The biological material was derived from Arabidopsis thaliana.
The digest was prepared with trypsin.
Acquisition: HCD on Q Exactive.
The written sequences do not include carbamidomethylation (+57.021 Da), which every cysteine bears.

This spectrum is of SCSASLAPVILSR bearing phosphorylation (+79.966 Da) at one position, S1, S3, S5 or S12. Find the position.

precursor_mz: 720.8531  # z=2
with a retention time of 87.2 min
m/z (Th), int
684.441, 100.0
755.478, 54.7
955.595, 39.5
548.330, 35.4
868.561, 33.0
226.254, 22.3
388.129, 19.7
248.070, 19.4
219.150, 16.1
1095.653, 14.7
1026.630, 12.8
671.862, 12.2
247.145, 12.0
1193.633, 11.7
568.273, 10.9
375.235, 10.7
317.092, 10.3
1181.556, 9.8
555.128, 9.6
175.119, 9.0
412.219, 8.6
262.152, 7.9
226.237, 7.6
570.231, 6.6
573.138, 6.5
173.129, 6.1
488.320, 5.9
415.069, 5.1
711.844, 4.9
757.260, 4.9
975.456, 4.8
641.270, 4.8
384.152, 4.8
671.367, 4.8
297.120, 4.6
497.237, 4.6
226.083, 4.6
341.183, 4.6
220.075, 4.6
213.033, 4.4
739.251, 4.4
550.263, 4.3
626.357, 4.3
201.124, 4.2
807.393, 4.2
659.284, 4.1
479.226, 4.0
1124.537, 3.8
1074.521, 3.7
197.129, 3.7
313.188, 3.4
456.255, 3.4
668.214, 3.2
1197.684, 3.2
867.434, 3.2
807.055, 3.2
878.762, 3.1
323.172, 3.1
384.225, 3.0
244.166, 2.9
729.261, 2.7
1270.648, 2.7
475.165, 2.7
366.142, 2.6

b2 at 248.070 and y11 at 1193.633 can be matched with the modification on S3, but not with it on S1. Placement on S3 fits b3 at 415.069, y9 at 955.595 and y10 at 1026.630; placement on S5 does not. Supporting ion data: y6 at 684.441, y7 at 755.478 and y9 at 955.595. Fit: S3, not S12. Position of the modification: S3. Written out: SCS(ph)ASLAPVILSR.

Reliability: 99%
Assignments: 175.119 is y1 | 262.152 is y2 | 375.235 is y3 | 488.320 is y4 | 684.441 is y6 | 755.478 is y7 | 868.561 is y8 | 955.595 is y9 | 1026.630 is y10 | 1193.633 is y11 | 248.070 is b2 | 415.069 is b3 | 573.138 is b5 | 757.260 is b7 | 1095.653 is y11-H3PO4 | 548.330 is y11-H3PO4++ | 317.092 is b3-H3PO4 | 388.129 is b4-H3PO4 | 475.165 is b5-H3PO4 | 555.128 is b5-H2O | 668.214 is b6-H2O | 659.284 is b7-H3PO4 | 739.251 is b7-H2O | 220.075 is a2 | 729.261 is a7 | 671.862 is prec-H3PO4++ | 711.844 is prec-H2O++ | 173.129 is int SL-CO | 197.129 is int PV | 201.124 is int SL